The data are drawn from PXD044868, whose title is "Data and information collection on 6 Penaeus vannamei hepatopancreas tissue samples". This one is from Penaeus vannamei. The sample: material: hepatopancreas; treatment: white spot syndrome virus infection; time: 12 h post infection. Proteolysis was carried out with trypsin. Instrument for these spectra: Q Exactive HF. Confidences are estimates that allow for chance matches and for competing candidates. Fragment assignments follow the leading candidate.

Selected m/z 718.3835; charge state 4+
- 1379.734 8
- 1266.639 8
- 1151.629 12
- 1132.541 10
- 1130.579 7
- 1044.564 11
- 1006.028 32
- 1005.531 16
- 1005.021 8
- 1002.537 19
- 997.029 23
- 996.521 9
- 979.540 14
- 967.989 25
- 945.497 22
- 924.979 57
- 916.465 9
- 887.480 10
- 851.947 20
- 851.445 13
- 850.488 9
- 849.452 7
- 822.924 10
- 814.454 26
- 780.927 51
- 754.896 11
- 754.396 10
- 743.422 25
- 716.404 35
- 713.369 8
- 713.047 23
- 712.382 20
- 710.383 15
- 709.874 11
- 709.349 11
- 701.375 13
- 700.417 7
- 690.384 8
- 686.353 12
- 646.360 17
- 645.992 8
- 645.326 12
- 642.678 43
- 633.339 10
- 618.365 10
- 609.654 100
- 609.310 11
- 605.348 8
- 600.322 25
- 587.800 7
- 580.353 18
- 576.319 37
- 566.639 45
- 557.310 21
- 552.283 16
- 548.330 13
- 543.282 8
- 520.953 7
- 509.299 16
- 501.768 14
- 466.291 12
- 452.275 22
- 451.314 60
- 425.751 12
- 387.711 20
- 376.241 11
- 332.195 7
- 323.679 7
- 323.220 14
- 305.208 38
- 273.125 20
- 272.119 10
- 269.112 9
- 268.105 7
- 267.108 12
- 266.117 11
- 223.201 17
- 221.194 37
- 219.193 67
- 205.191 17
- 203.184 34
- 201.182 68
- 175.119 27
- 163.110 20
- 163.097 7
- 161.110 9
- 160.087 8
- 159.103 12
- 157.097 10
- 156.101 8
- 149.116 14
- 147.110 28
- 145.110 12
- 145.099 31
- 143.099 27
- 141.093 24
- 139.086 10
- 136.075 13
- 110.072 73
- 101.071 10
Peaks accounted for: {"451.314": "y1 +K[iTRAQ8plex]", "580.353": "y2 +E", "743.422": "y3 +Y", "814.454": "y4 +A", "945.497": "y5 +M", "1044.564": "y6 +V", "466.291": "b3^2 +[iTRAQ8plex]-K[iTRAQ8plex]GH", "716.404": "b8^2", "780.927": "b9^2 +E", "520.953": "b9^3", "849.452": "b10^2 +H", "566.639": "b10^3", "609.654": "b11^3 +E", "642.678": "b12^3 +V", "686.353": "b13^3 +M", "110.072": "immonium H", "136.075": "immonium Y", "305.208": "cleaved tag"}
Leading candidate: [iTRAQ8plex]-K[iTRAQ8plex]GHLTGNDEHEVMAYEK[iTRAQ8plex] 0.99
Theoretical neutral mass: 2869.5161 Da
Precursor error: -3.9 ppm
Bond coverage: 10 of 16
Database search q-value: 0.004
Measured neutral mass: 2869.505 Da
Termini: one end was not made by the enzyme